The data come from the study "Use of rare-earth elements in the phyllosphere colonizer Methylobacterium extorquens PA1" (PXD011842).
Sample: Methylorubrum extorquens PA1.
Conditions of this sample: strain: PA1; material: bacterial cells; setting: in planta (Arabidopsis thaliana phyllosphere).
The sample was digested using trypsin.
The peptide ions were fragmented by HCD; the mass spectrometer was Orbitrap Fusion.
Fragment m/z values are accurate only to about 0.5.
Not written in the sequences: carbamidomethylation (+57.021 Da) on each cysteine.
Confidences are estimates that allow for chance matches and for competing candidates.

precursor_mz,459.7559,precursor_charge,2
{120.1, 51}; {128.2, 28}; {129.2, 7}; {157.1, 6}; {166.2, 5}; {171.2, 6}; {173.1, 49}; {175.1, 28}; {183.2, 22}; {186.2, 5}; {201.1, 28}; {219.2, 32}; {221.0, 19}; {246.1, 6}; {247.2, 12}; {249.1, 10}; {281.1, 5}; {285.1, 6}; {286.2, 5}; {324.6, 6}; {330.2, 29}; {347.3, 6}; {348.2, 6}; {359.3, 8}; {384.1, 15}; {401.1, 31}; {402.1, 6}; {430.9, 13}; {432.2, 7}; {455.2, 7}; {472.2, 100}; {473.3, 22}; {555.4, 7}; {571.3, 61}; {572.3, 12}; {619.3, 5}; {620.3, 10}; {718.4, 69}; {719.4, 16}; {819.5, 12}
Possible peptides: {"VTFVAPER": 0.99}
Modifications: none; Elemental formula: C42H67N11O12; Precursor mass error: +0.2 ppm; Observed mass: 917.497 Da
Assigned peaks:
immonium F 120.1
y1-H2O 157.1
a2 173.1
y1 175.1
b2-H2O 183.2
b2 201.1
b3-H2O 330.2
b3 348.2
y3-NH3 384.1
y3 401.1
y3 13C 402.1
y4-NH3 455.2
y4 472.2
y4 13C 473.3
y5 571.3
y5 13C 572.3
y6 718.4
y6 13C 719.4
y7 819.5